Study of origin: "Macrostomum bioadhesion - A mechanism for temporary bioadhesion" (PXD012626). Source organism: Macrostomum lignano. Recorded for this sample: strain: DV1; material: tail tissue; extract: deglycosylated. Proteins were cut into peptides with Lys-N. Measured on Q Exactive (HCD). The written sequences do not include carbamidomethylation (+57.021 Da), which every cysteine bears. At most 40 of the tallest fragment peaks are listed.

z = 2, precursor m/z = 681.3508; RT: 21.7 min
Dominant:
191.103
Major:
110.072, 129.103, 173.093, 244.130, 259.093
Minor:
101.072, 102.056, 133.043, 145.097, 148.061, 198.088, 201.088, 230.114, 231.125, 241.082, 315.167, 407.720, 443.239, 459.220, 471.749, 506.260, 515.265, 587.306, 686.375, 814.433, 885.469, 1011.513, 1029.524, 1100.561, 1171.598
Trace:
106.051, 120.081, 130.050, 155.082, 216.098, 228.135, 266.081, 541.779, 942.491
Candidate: KTVEEVQAGSAATA
Match confidence: secure
Molecular formula: C56H96N16O23 | Calculated mass: 1360.6834 Da | Mass error: +2.7 ppm | Backbone bonds with an ion: 8 of 13 | Residues the ladder does not order: K1-E5, T13-A14
Annotated peaks: 191.103 is y2 | 173.093 is y2-H2O | 244.130 is y3-H2O | 259.093 is EE internal | 506.260 is b10-H2O++ | 198.088 is AGS-H2O internal | 814.433 is b7 | 102.056 is immonium E | 686.375 is b6 | 1011.513 is b10-H2O | 443.239 is b8++ | 407.720 is b7++ | 241.082 is EE-H2O internal | 587.306 is b5 | 1100.561 is b11 | 459.220 is y6-H2O | 101.072 is immonium Q | 885.469 is b8 | 315.167 is y4-H2O | 515.265 is b10++ | 1029.524 is b10 | 230.114 is SAA internal | 471.749 is b9++ | 1171.598 is b12 | 541.779 is b11-H2O++ | 942.491 is b9 | 228.135 is VQ internal | 216.098 is AGS internal